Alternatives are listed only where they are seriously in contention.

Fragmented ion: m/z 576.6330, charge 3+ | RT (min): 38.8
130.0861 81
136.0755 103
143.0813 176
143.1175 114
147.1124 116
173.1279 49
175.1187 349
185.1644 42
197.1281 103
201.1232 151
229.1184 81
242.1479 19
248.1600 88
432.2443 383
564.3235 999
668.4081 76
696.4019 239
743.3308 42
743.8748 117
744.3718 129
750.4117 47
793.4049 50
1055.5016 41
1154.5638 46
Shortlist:
1. AAVEDDPRVETIPSTK - 90%
Mass error: +2.0 ppm
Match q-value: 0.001
Measured neutral mass: 1726.877 Da
Residues the ladder does not order: E4-D6, P7-I12, P13-S14
Annotated peaks:
y(1)-NH3: 130.0861
b(2): 143.0813
y(1): 147.1124
internal-VE-CO: 201.1232
internal-VE: 229.1184
b(3): 242.1479
y(2): 248.1600
y(4): 432.2443
y(10)(2+): 564.3235
internal-PRVETI: 696.4019
y(13)(2+): 743.8748
y(13)(2+) iso1: 744.3718
y(14)(2+): 793.4049

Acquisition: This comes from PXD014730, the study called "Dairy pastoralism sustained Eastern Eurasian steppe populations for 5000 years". Sample details: organism: Homo sapiens (ancient); material: dental calculus; extract: demineralized, SP3 protein extraction. Digestion enzyme: trypsin. Note that the instrument was Q Exactive.